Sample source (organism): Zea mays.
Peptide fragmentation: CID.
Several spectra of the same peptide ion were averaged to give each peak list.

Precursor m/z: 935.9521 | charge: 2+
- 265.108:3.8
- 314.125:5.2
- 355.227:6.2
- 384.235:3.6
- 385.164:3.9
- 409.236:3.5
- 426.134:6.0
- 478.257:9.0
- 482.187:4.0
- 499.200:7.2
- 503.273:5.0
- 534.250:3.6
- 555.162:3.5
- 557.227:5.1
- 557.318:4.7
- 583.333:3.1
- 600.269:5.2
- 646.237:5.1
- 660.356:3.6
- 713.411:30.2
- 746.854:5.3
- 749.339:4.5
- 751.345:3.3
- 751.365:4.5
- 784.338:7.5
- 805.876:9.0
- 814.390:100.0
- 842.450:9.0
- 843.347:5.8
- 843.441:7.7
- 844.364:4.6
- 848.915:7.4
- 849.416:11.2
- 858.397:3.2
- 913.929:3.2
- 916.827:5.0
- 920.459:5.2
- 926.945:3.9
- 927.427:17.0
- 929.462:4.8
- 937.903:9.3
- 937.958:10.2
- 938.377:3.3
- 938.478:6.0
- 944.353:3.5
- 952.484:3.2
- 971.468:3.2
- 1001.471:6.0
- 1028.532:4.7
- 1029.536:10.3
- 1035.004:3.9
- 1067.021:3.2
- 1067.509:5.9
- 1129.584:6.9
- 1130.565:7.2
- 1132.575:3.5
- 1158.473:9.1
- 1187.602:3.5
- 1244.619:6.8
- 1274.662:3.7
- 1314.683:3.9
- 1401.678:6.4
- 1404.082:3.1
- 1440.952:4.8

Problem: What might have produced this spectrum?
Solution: GWPESANTWEPLENLK [high]

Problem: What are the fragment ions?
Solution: 503.273: y4+, 713.411: y6+, 842.450: y7+, 1028.532: y8+, 1129.584: y9+, 1401.678: y12+, 814.390: y14++, 557.227: b5+, 843.347: b8+, 1158.473: b10+, 805.876: y14-NH3++, 926.945: p-H2O++, 927.427: p-NH3++, 314.125: internal-PES, 385.164: internal-PESA, 499.200: internal-PESAN, 843.441: y7+ isotope, 844.364: b8+ isotope

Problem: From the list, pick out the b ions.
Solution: b5, b8 and b10.

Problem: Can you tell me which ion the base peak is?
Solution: m/z 814.390: y14++, the last 14 residues (PESANTWEPLENLK), charge 2+.